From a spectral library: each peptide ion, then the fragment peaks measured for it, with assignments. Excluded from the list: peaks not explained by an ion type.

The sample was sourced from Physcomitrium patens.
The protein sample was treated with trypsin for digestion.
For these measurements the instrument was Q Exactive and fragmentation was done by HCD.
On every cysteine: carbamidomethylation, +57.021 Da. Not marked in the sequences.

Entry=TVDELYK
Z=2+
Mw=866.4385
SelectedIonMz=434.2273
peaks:
102.0553  7% (Imm-E); 129.1022  20% (y1-H2O+); 130.0858  10% (y1-NH3+); 136.0754  14% (Imm-Y); 147.1126  16% (y1+);
173.1282  100% (a2+); 201.1228  21% (b2+); 310.1755  17% (y2+); 358.1602  11% (int(DEL)); 552.3011  6% (y4+);
667.3307  31% (y5+); 766.3893  5% (y6+)
$$$$
Certainty: 99%

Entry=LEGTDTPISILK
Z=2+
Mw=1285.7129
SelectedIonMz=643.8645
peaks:
130.0865  12% (y1-NH3+); 147.1124  13% (y1+); 201.1236  14% (int(IS)); 215.1393  100% (a2+); 243.1340  58% (b2+);
260.1958  13% (y2+); 513.7934  12% (y10-H2O++); 670.4484  27% (y6+); 771.4940  23% (y7+); 886.5119  15% (y8+);
1044.5890  46% (y10+)
$$$$
Certainty: 99%

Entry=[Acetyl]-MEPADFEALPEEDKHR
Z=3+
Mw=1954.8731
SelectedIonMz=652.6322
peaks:
102.0551  49% (Imm-E); 104.0531  27% (Imm-M); 120.0810  18% (Imm-F); 146.0629  56% (a1+); 174.0578  48% (b1+);
175.1195  14% (y1+); 284.1241  27% (int(PAD)); 348.1571  32% (int(FEA)); 440.2737  14% (y3+); 455.7213  55% (y7++);
547.7845  21% (y9++); 551.9321  17% (y14+++); 684.3420  16% (y5+); 827.3992  24% (y14++); 883.4020  15% (y15-NH3++);
910.4429  100% (y7+); 1023.5225  16% (y8+); 1094.5533  26% (y9+)
$$$$
Certainty: 99%

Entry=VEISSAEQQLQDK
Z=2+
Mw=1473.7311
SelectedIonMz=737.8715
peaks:
147.1122  13% (y1+); 201.1229  49% (a2+); 229.1175  100% (b2+); 262.1406  12% (y2+); 888.4352  13% (y7+);
959.4619  12% (y8+); 1046.5220  24% (y9+); 1133.5424  59% (y10+); 1246.6118  28% (y11+)
$$$$
Certainty: 99%